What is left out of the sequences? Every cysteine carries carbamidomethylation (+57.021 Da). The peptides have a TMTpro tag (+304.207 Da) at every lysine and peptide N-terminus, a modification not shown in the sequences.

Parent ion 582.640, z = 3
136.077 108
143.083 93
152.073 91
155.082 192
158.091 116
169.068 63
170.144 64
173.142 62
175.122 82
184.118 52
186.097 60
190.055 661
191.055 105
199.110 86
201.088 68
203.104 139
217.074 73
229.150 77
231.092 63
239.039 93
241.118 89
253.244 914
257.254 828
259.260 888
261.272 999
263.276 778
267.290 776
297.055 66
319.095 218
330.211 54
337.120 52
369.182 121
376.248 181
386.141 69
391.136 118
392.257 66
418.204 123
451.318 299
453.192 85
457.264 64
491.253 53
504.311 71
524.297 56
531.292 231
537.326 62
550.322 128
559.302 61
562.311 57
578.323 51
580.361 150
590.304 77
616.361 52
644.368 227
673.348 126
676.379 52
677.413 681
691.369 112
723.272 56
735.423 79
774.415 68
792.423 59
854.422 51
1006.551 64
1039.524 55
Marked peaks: y1 = 175.122; y4 = 418.204; y5 = 531.292; y6 = 644.368; b1 = 376.248; b2 = 504.311; y1-NH3 = 158.091; y10-NH3 = 1039.524; b4-NH3 = 673.348
Candidate: AQEGPDAEIIGGER [90%]
Explained intensity: 10%
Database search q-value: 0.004
Stretches of unproven order: E3-E8, G11-E13

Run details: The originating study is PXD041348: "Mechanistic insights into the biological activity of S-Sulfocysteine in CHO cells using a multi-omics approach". The sample under study is from Cricetulus griseus. Sample conditions: run type: fraction series; strain: CHO-K1 GS; material: cells; extract: tryptic peptides, high pH reversed-phase fraction; fraction: fraction 1. The proteins were cleaved with trypsin. Instrument | timsTOF Pro.